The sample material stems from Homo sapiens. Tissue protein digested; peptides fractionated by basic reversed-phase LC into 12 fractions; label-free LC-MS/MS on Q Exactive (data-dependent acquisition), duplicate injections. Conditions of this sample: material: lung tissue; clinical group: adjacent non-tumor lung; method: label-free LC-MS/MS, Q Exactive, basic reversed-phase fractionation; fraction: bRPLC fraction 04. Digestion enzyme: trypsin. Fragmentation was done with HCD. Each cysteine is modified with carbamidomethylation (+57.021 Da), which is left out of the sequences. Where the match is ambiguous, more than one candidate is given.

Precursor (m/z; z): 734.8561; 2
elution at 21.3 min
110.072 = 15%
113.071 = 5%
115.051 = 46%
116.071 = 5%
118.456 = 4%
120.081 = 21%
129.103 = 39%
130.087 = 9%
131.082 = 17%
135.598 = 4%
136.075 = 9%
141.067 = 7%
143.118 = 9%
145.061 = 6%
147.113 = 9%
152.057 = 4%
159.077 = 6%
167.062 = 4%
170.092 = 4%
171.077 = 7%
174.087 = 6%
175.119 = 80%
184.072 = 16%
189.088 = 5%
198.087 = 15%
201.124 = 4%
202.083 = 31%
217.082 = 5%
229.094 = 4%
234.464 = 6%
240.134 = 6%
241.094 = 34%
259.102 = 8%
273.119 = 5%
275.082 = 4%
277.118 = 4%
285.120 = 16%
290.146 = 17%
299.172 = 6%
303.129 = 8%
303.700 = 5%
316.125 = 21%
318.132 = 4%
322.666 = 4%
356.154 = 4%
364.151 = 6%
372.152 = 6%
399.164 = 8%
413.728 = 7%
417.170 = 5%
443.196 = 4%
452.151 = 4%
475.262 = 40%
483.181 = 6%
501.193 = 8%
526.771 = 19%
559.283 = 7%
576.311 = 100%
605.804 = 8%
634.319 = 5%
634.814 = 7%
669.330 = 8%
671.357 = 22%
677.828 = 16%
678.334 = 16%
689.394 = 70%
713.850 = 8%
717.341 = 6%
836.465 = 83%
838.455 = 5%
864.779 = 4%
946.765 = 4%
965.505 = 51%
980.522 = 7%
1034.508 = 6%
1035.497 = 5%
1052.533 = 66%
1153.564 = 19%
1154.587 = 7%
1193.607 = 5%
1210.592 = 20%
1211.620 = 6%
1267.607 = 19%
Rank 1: [Carbamyl]-ASGGTSEFITGKDR - secure
Molecular formula: C60H97N19O24; Theoretical neutral mass: 1467.6954 Da; Explained intensity: 75%; Species: Homo sapiens
Fragment assignments:
m/z 175.12: y1
m/z 290.15: y2
m/z 475.26: y4
m/z 576.31: y5
m/z 689.39: y6
m/z 836.47: y7
m/z 965.51: y8
m/z 1052.53: y9
m/z 526.77: y9^2+
m/z 1153.56: y10
m/z 1210.59: y11
m/z 605.80: y11^2+
m/z 1267.61: y12
m/z 634.32: y12^2+
m/z 677.83: y13^2+
m/z 115.05: b1
m/z 202.08: b2
m/z 259.10: b3
m/z 316.13: b4
m/z 417.17: b5
m/z 273.12: y2-NH3
m/z 559.28: y5-NH3
m/z 1034.51: y9-H2O
m/z 1035.50: y9-NH3
m/z 669.33: y13-NH3^2+
m/z 184.07: b2-H2O
m/z 241.09: b3-H2O
m/z 399.16: b5-H2O
m/z 174.09: a2
m/z 131.08: int(GT-CO)
m/z 141.07: int(GT-H2O)
m/z 145.06: int(SG)
m/z 159.08: int(GT)
m/z 171.08: int(TS-H2O)
m/z 189.09: int(TS)
m/z 217.08: int(SE)
m/z 277.12: int(EF)
m/z 303.13: int(SGGT)
m/z 364.15: int(SEF)
m/z 120.08: Imm-F
m/z 678.33: y13^2+ M+1